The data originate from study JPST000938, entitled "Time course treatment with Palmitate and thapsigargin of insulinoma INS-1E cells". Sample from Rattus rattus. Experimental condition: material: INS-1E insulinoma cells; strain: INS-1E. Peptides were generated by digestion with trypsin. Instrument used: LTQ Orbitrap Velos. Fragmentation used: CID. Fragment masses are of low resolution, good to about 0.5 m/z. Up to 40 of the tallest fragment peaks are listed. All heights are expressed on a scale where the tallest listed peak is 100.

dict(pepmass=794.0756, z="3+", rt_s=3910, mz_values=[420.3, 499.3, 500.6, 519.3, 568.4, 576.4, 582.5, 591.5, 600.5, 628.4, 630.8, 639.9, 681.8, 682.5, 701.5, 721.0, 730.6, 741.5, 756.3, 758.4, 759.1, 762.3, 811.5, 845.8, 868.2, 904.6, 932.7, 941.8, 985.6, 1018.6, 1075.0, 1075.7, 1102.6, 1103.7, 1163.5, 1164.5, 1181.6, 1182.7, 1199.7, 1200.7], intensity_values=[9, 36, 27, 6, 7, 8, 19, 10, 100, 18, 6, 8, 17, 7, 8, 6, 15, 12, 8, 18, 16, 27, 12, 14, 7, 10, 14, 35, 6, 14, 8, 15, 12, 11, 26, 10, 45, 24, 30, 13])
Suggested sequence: (+304.21)-DVGPTPM(+15.99)YPPTYLEPGIGR (confidence 0.99)
PTMs: an iTRAQ 8-plex tag on the N-terminus and oxidation on M7 | Error: -1.6 ppm | Explained intensity: 71% | Cleavages seen: 11 of 18 | Protein match: Ldb1 protein (Ldb1, B2RYF3) | Position in protein: 99-117 | Neutral mass: 2379.205 Da | Residues whose order the peaks leave open: P4-M7, P10-T11, P15-I17, G18-R19
Peaks accounted for: 420.3 -> b1, 499.3 -> y5, 519.3 -> b2, 576.4 -> b3, 591.5 -> y11-H2O²⁺ or b8²⁺, 600.5 -> y11²⁺, 628.4 -> y6, 630.8 -> b9-H2O²⁺, 639.9 -> b9²⁺, 681.8 -> y12²⁺, 741.5 -> y7, 811.5 -> b12-H2O²⁺, 868.2 -> b13-H2O²⁺, 904.6 -> y8, 932.7 -> b14-H2O²⁺, 941.8 -> b14²⁺, 1018.6 -> b7 or b16²⁺, 1075.0 -> b17²⁺, 1102.6 -> y10, 1163.5 -> b8-H2O, 1164.5 -> b8-H2O isotope, 1181.6 -> b8, 1182.7 -> b8 isotope, 1199.7 -> y11, 1200.7 -> y11 isotope